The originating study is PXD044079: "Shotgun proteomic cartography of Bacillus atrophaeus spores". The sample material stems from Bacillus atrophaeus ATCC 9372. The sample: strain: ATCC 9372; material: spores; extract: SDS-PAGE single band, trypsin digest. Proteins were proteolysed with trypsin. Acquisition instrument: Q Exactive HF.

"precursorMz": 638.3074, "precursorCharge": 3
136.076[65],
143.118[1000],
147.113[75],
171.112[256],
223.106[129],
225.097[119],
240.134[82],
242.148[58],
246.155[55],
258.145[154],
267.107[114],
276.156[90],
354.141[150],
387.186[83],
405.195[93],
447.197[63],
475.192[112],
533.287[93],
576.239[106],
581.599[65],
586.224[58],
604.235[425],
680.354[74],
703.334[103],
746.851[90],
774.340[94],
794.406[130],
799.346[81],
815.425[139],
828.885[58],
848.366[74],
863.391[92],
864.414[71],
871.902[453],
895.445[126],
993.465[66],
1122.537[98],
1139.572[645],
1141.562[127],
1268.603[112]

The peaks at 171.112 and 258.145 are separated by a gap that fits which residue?
The residue mass of serine (S) is 87.032, which matches the gap of 87.033.

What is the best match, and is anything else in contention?
1. AVSYSHEPFTNFKEEK	99%

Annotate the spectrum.
imm Y	136.076
a2	143.118
y1	147.113
b2	171.112
internal SH	225.097
b3-H2O	240.134
b3	258.145
internal HE	267.107
y2	276.156
internal SHE	354.141
y3-H2O	387.186
y3	405.195
internal SYSH	475.192
y4	533.287
y5	680.354
y11^2	703.334
y12^2	746.851
b7	774.340
y6	794.406
y14-NH3^2	863.391
y14^2	871.902
y7	895.445
y9-NH3	1122.537
y9	1139.572
y10	1268.603

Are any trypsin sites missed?
Yes: after K13 (1 in all).

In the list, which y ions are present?
y1, y2, y3, y4, y5, y6, y7, y9, y10, y11, y12 and y14.

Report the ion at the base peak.
It is a2 at m/z 143.118: the first 2 residues (AV), charge 1+, minus CO.

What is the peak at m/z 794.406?
Peak at m/z 794.406, assigned y6: the last 6 residues (NFKEEK), charge 1+.